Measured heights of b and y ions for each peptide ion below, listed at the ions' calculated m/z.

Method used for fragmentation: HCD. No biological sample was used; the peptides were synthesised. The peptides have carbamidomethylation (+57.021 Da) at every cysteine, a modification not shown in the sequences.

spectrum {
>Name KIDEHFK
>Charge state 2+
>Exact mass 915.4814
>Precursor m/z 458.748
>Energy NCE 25
Ion m/z   RA        label
147.113   6060      y1
242.186   806       b2
294.181   2076      y2
312.161   442       b5²⁺
357.213   557       b3
560.283   1776      y4
623.315   2772      b5
675.310   7936      y5
770.383   2519      b6
788.394   10000     y6
}

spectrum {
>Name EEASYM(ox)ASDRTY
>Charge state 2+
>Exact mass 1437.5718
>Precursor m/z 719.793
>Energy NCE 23
Ion m/z   RA        label
182.081   1064      y1
259.092   3638      b2
283.129   1890      y2
330.130   1979      b3
417.162   984       b4
430.184   374       y7²⁺
439.230   1409      y3
511.716   2053      y8²⁺
554.257   2241      y4
555.232   1865      y9²⁺
578.732   343       b10²⁺
580.225   578       b5
590.751   3267      y10²⁺
629.256   2075      b11²⁺
641.289   5952      y5
655.272   457       y11²⁺
712.326   10000     y6
727.260   793       b6
798.297   534       b7
859.361   8896      y7
885.329   235       b8
1000.356  355       b9
1022.425  5000      y8
1109.457  5625      y9
1156.458  865       b10
1180.494  4570      y10
1257.505  202       b11
}

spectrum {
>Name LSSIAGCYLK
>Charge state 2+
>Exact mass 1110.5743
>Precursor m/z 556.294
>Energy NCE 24
Ion m/z   RA        label
147.113   647       y1
201.123   4658      b2
260.197   273       y2
288.155   965       b3
356.178   160       y6²⁺
401.239   441       b4
412.720   312       y7²⁺
423.260   264       y3
456.236   793       y8²⁺
472.277   500       b5
499.752   299       y9²⁺
529.298   22        b6
583.291   334       y4
640.312   5288      y5
689.329   35        b7
711.349   10000     y6
824.433   2019      y7
852.392   89        b8
911.466   7012      y8
965.476   135       b9
998.498   3103      y9
}